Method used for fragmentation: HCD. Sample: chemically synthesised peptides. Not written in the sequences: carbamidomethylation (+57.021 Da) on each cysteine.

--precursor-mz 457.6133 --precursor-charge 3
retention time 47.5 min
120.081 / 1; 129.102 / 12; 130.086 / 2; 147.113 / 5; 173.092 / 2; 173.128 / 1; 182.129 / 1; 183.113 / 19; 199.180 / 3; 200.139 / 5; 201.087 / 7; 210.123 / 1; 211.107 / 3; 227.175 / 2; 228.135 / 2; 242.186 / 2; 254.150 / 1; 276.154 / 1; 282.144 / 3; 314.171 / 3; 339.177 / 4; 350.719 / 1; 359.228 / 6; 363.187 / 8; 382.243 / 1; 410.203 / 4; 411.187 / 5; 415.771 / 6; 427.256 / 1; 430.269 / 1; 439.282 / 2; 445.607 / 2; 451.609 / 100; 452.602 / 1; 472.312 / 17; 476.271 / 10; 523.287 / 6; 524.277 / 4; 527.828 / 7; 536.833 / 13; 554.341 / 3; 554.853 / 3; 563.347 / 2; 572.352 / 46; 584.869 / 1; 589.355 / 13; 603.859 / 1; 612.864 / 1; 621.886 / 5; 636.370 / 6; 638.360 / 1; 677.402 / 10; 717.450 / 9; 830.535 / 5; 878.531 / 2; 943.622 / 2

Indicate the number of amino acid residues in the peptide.
It has 12 residues.

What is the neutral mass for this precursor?
Take the m/z, subtract 1.00728, multiply what remains by 3, and you get 1369.818 Da.

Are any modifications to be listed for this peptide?
No, there is none to report.

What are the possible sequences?
QVAEILKILSEK (0.99)

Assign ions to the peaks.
[(129.102, "y1-18"), (130.086, "y1-17"), (147.113, "y1"), (173.092, "y3-18^2"), (199.180, "internal-IL-28"), (200.139, "a2"), (201.087, "internal-AE"), (210.123, "b2-18"), (211.107, "b2-17"), (227.175, "internal-IL"), (228.135, "b2"), (242.186, "internal-LK"), (276.154, "y2"), (282.144, "b3-17"), (314.171, "internal-AEI"), (350.719, "y6-17^2"), (359.228, "y6^2"), (363.187, "y3"), (410.203, "b4-18"), (411.187, "b4-17"), (415.771, "y7^2"), (427.256, "internal-AEIL"), (439.282, "b8-18^2"), (451.609, "parent-18^3"), (472.312, "y8^2"), (476.271, "y4"), (523.287, "b5-18"), (527.828, "y9-18^2"), (536.833, "y9^2"), (563.347, "y10-18^2"), (572.352, "y10^2"), (589.355, "y5"), (603.859, "b11-18^2"), (612.864, "b11^2"), (621.886, "y11^2"), (636.370, "b6-18"), (717.450, "y6"), (830.535, "y7"), (878.531, "b8-17"), (943.622, "y8")]

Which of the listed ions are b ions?
b2 and b11.